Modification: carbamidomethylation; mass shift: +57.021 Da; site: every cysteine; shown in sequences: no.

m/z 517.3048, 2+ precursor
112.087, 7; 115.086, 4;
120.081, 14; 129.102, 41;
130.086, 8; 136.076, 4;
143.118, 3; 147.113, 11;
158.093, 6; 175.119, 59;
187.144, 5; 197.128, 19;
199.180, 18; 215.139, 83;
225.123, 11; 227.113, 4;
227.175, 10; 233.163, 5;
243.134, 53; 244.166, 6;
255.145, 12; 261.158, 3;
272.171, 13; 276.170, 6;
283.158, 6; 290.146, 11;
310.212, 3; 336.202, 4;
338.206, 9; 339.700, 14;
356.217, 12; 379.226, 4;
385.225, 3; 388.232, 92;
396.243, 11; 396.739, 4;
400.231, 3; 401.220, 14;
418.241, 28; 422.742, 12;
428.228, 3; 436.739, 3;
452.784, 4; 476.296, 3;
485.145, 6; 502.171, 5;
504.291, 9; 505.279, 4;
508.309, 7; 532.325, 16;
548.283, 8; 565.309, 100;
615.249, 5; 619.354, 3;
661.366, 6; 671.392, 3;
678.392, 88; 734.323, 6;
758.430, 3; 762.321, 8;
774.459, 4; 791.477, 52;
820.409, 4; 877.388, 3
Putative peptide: ELLLFKDR (confidence 0.99)
Modifications: none
Molecular formula: C48H80N12O13
Monoisotopic mass: 1032.5968 Da
Intensity explained: 64%
Cleavages seen: 7 of 7
Precursor neutral mass: 1032.595 Da
Interpreted peaks:
y4: 565.309
y5: 678.392
a2: 215.139
y1: 175.119
b2: 243.134
y6: 791.477
y3: 418.241
int. LL-CO: 199.180
y5++: 339.700
immonium F: 120.081
b3: 356.217
b2-H2O: 225.123
y6++: 396.243
y2: 290.146
int. LL: 227.175
b3-H2O: 338.206
y4-NH3: 548.283
immonium R-NH3: 112.087
int. FK: 276.170
y4++: 283.158
y5-NH3: 661.366
y1-NH3: 158.093
int. LF-CO: 233.163
y7++: 452.784
y3-H2O: 400.231
int. LF: 261.158

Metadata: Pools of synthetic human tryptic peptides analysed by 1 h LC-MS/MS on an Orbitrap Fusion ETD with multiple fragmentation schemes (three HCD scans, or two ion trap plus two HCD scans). The sample: run type: standard. Peptide fragmentation: HCD. Source: synthetic peptides.